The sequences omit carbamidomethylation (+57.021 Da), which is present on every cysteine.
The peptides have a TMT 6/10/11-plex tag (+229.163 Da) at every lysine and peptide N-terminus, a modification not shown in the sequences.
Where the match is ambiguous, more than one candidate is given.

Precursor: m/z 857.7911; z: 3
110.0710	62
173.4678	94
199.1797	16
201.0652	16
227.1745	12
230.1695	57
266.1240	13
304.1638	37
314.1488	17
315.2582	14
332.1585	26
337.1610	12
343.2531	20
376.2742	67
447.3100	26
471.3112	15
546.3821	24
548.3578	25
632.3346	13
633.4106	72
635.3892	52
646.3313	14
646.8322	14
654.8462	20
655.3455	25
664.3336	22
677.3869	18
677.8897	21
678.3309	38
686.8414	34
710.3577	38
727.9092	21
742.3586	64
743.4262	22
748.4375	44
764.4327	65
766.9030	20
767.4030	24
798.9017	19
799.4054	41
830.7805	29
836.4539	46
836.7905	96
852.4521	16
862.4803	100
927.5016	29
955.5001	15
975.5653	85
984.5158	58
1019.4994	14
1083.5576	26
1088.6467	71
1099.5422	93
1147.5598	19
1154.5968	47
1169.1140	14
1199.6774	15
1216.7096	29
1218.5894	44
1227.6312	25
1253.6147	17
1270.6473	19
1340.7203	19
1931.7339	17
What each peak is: 376.2742 (y1), 546.3821 (y3), 633.4106 (y4), 748.4375 (y5), 862.4803 (y6), 975.5653 (y7), 1088.6467 (y8), 1216.7096 (y9), 677.3869 (y10²⁺), 343.2531 (b1), 471.3112 (b2), 743.4262 (b5), 1019.4994 (b7), 1147.5598 (b8), 1218.5894 (b9), 678.3309 (b10²⁺), 742.3586 (b11²⁺), 798.9017 (b12²⁺), 1199.6774 (y9-NH3), 955.5001 (b7-CH4SO), 1083.5576 (b8-CH4SO), 1154.5968 (b9-CH4SO), 315.2582 (a1), 836.4539 (p-CH4SO³⁺), 337.1610 (int(QAH)), 110.0710 (H immonium), 230.1695 (intact tag), 677.8897 (y10²⁺+i), 836.7905 (p-CH4SO³⁺+i)
Candidate sequences:
#1 LQGTNM(ox)EQAHQLINDSGLK (confidence 0.99)
Modified residues: oxidation on M6 | Elemental formula: C103[13C]8H185N29[15N]2O36S | Theoretical neutral mass: 2570.3528 Da | Mass error: -0.5 ppm | Share of listed intensity explained: 54% | Cleavages seen: 14 of 18 | Measured neutral mass: 2570.351 Da | Order taken from the database: G3-N5, M6-E7, G17-L18

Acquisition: The sample was prepared from Thermochaetoides thermophila. Experimental condition: strain: CGMCC 3.17990; material: mycelium; medium: CCM medium; time: 3 days growth; temperature: 30, 50 and 55 °C mixed in one TMT set; fraction: 8. Digestion enzyme: trypsin. Mass spectrometer: Q Exactive Plus. Fragmentation method: HCD.